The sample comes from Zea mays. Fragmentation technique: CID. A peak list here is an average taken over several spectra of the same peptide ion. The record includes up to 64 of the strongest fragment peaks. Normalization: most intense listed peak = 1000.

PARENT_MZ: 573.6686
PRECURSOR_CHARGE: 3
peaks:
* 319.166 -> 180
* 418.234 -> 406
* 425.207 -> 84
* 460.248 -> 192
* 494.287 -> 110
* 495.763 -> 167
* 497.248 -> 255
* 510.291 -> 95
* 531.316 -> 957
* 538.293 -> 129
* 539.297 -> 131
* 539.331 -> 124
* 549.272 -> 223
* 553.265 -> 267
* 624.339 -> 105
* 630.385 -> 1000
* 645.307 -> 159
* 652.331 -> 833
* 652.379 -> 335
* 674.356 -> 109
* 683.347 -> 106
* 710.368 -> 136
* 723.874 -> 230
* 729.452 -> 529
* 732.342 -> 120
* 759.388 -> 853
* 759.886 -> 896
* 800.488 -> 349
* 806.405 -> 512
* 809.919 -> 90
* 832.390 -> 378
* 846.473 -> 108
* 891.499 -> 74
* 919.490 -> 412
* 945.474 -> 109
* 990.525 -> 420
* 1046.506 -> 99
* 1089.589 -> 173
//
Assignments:
319.166  y3
418.234  y4
531.316  y5
630.385  y6
729.452  y7
800.488  y8
553.265  b6
652.331  b7
806.405  b9
919.490  b10
460.248  b10 2+
990.525  b11
495.763  b11 2+
1089.589  b12
624.339  a7
891.499  a10
Match: SSAHGLVPGLAVVIVGSR (firm)
Mods: none; Elemental formula: C76H131N23O22; Matched intensity: 57%; Bonds covered: 9 of 17; Order taken from the database: S1-L6, P8-G9, G16-R18